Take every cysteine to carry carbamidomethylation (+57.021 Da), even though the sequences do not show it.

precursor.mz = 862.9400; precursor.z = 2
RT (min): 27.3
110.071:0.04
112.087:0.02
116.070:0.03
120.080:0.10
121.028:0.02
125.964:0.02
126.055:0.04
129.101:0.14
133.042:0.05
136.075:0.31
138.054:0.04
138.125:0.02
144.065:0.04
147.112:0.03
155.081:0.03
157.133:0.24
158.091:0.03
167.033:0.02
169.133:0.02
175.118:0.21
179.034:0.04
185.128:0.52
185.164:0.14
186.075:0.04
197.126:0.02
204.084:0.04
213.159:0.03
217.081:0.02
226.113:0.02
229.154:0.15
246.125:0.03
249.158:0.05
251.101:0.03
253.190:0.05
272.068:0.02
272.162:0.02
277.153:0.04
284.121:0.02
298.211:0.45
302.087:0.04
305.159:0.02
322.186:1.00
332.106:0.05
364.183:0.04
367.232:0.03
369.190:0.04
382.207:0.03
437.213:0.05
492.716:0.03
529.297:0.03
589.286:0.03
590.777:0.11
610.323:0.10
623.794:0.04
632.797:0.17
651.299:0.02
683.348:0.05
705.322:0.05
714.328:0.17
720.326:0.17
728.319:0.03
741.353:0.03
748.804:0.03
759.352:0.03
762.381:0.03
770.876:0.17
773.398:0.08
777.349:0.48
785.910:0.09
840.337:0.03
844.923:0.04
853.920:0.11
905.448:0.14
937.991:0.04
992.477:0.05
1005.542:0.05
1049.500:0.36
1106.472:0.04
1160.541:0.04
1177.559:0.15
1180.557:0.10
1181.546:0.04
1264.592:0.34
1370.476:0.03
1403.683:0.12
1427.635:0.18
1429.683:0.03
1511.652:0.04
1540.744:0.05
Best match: ALLYSQGSKGPGEDFR, probability 0.90
PTMs: none
Chemical formula: C76H117N21O25
Precursor mass error: +7.2 ppm
Backbone bonds with an ion: 12 of 15
Stretches of unproven order: A1-L2, P11-E13
Marked peaks:
* 112.087 = imm R-NH3
* 120.080 = imm F
* 136.075 = imm Y
* 155.081 = internal-GP
* 157.133 = a2
* 158.091 = y1-NH3
* 175.118 = y1
* 185.128 = b2
* 249.158 = internal-LY-CO
* 251.101 = internal-YS
* 277.153 = internal-LY
* 284.121 = internal-PGE
* 298.211 = b3
* 305.159 = y2-NH3
* 322.186 = y2
* 364.183 = internal-LYS
* 437.213 = y3
* 589.286 = y11++
* 623.794 = y12-H2O++
* 632.797 = y12++
* 705.322 = y13-H2O++
* 714.328 = y13++
* 720.326 = y6
* 770.876 = y14++
* 777.349 = y7
* 853.920 = prec-H2O++
* 905.448 = y8
* 992.477 = y9
* 1005.542 = b10
* 1049.500 = y10
* 1160.541 = y11-NH3
* 1177.559 = y11
* 1264.592 = y12
* 1403.683 = b14
* 1427.635 = y13
* 1540.744 = y14

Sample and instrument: Sample source (organism): Homo sapiens. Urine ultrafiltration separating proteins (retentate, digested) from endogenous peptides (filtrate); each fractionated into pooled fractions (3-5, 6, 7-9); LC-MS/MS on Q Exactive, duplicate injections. Conditions of this sample: material: urine; clinical group: healthy; extract: protein fraction (ultrafiltration retentate, digested); fraction: fraction 6; method: LC-MS/MS, Q Exactive. The method of fragmentation was HCD.